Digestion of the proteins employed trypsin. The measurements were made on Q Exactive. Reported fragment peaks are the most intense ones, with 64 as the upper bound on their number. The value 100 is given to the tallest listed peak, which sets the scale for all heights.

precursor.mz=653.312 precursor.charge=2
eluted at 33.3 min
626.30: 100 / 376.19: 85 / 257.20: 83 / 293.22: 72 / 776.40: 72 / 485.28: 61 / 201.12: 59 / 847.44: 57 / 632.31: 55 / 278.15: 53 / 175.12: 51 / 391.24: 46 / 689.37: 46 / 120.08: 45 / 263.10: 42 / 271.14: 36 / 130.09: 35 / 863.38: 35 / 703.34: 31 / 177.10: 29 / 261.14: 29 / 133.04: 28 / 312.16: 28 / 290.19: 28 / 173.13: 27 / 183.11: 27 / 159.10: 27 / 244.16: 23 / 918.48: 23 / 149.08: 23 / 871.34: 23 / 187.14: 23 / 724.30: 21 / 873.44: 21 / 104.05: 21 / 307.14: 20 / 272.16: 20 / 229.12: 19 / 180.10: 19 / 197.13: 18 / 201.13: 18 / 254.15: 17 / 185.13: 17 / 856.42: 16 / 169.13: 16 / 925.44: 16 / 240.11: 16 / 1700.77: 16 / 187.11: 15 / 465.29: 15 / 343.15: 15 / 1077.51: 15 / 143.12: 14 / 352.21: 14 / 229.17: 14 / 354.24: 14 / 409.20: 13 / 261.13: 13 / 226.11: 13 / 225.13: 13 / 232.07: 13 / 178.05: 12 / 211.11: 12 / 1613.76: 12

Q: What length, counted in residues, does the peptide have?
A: 11 residues.

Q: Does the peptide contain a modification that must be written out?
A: Yes, specifically carbamidomethylation on C5 and carbamidomethylation on C10.

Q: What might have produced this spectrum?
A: EVTLC[Carbamidomethyl]APVEC[Carbamidomethyl]K
Confidence: very high, 99%

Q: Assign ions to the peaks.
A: y2 307.14; y5 632.31; y6 703.34; y7 863.38; y9 1077.51; b2 229.12; y1-17 130.09; b2-18 211.11; b3-18 312.16; a2 201.12; imm C(cam) 133.04

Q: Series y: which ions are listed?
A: y2, y5, y6, y7 and y9.

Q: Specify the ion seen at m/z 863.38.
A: The ion at m/z 863.38 is y7, corresponding to the last 7 residues (CAPVECK), charge 1+.

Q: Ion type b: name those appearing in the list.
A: b2.